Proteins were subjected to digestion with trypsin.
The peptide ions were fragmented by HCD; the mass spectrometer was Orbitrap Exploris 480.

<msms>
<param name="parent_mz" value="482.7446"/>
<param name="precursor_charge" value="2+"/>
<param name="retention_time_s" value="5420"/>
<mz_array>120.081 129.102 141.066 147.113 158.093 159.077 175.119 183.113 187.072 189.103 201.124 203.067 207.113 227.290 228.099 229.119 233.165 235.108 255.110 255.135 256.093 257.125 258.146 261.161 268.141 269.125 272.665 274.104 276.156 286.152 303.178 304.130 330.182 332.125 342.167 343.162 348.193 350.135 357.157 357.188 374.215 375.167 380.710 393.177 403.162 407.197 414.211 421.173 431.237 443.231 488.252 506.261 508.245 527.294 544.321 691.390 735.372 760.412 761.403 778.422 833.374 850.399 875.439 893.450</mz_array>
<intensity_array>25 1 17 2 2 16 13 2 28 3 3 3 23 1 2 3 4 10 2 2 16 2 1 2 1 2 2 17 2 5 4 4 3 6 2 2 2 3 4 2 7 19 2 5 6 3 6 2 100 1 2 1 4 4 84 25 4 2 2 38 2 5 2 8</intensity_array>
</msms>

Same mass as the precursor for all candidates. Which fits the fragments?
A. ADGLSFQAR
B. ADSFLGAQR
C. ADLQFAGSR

B. Looking at matched b and y ions, we get 5 for A, 12 for B and 4 for C.

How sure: near certain
Identified fragments: 120.081 imm(F) | 158.093 y1-NH3+ | 159.077 a2+ | 175.119 y1+ | 187.072 b2+ | 203.067 internal DS | 207.113 internal SF-CO | 233.165 internal FL-CO | 235.108 internal SF | 256.093 b3-H2O+ | 257.125 internal GAQ | 261.161 internal FL | 272.665 y5++ | 274.104 b3+ | 286.152 y2-NH3+ | 303.178 y2+ | 330.182 internal SFL-H2O | 332.125 internal DSF-H2O | 348.193 internal SFL | 350.135 internal DSF | 357.188 y3-NH3+ | 374.215 y3+ | 380.710 y7-H2O++ | 393.177 a4+ | 403.162 b4-H2O+ | 414.211 y4-NH3+ | 421.173 b4+ | 431.237 y4+ | 527.294 y5-NH3+ | 544.321 y5+ | 691.390 y6+ | 760.412 y7-H2O+ | 761.403 y7-NH3+ | 778.422 y7+ | 875.439 y8-H2O+ | 893.450 y8+